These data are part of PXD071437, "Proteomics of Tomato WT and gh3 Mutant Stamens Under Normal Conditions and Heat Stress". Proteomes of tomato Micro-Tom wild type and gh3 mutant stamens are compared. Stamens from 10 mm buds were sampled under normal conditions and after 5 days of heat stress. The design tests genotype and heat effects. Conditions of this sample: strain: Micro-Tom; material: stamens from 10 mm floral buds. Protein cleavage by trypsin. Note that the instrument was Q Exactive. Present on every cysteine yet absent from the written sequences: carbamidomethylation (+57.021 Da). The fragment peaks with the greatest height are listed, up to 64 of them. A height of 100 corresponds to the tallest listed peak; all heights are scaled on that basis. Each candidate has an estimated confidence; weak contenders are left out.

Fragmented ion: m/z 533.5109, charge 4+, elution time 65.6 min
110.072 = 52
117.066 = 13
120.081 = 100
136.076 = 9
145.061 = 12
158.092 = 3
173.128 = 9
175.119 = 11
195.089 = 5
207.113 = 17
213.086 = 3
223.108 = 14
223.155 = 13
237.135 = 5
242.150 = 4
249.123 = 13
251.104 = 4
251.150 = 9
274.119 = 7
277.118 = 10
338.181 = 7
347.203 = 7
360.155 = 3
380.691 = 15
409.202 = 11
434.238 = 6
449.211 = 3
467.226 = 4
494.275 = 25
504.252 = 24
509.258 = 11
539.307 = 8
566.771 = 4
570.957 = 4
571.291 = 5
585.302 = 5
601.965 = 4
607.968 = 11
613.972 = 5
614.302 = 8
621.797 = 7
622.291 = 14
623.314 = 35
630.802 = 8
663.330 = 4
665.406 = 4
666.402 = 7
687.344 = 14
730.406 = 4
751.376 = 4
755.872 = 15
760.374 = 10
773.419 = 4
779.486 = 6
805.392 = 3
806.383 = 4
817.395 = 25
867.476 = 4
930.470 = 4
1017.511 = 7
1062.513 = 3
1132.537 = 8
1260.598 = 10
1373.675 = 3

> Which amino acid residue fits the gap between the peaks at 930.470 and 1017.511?
The separation is 87.041, consistent with serine (S) at residue mass 87.032.

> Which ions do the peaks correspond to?
imm H = 110.072, a2 = 117.066, imm F = 120.081, b2 = 145.061, y1-NH3 = 158.092, y1 = 175.119, internal-GH = 195.089, internal-HI-CO = 223.155, internal-VH = 237.135, internal-IQ = 242.150, internal-FE-CO = 249.123, internal-HI = 251.150, b3-H2O = 274.119, internal-FE = 277.118, internal-TVH = 338.181, y3 = 347.203, y6++ = 380.691, y7++ = 409.202, internal-ETVH = 467.226, y4 = 494.275, y13+++ = 504.252, y9++ = 509.258, y10++ = 566.771, y15+++ = 570.957, y15+++ isotope = 571.291, y16+++ = 613.972, y16+++ isotope = 614.302, y11-H2O++ = 621.797, y11-NH3++ = 622.291, y5 = 623.314, y11++ = 630.802, y12++ = 687.344, y13++ = 755.872, y6 = 760.374, y7 = 817.395, y8 = 930.470, y9 = 1017.511, y10 = 1132.537, y11 = 1260.598, y12 = 1373.675

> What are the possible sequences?
GSFETVHIQDSLGHEFATR
P(correct): 99%
Other candidates: n/a